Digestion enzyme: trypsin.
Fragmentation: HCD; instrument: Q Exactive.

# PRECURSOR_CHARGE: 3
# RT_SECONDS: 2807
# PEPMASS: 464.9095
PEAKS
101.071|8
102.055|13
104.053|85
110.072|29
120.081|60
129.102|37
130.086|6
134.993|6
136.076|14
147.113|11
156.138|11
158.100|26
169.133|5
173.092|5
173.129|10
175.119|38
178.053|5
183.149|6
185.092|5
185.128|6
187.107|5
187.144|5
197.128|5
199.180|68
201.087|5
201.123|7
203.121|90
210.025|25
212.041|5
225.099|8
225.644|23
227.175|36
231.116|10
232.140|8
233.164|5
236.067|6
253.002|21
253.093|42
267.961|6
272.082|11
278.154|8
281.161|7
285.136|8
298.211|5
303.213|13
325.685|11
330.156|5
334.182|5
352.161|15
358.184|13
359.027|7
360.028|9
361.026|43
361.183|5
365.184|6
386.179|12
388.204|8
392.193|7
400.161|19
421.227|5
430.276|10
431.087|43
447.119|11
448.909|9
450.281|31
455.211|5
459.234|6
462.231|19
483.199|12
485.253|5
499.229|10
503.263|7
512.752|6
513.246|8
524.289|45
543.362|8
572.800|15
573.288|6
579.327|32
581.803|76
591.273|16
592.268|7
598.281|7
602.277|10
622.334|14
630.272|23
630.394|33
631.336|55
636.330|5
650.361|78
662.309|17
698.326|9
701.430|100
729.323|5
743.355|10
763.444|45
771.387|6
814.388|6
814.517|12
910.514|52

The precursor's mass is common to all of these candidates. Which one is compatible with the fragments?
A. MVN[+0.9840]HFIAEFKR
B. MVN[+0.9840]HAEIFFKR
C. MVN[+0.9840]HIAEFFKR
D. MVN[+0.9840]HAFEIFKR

Answer: A
The counts of b and y ions that match are 17 for A, 10 for B, 10 for C and 10 for D.

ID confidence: 99%
Ion assignments: 102.055 (E immonium), 104.053 (M immonium), 110.072 (H immonium), 120.081 (F immonium), 173.092 (internal AE-CO), 175.119 (y1+), 185.128 (internal IA), 201.087 (internal AE), 203.121 (a2+), 225.099 (internal N[+0.9840]H-CO), 225.644 (y3++), 231.116 (b2+), 253.093 (internal N[+0.9840]H), 281.161 (y4-H2O++), 285.136 (internal HF), 303.213 (y2+), 325.685 (y5++), 352.161 (internal VN[+0.9840]H), 388.204 (y9+++), 400.161 (internal N[+0.9840]HF), 421.227 (y10+++), 450.281 (y3+), 459.234 (parent-NH3+++), 483.199 (b4+), 499.229 (internal VN[+0.9840]HF), 513.246 (internal N[+0.9840]HFI), 524.289 (y8++), 572.800 (y9-H2O++), 573.288 (y9-NH3++), 579.327 (y4+), 581.803 (y9++), 602.277 (a5+), 622.334 (y10-H2O++), 630.272 (b5+), 631.336 (y10++), 650.361 (y5+), 743.355 (b6+), 763.444 (y6+), 814.388 (b7+), 910.514 (y7+)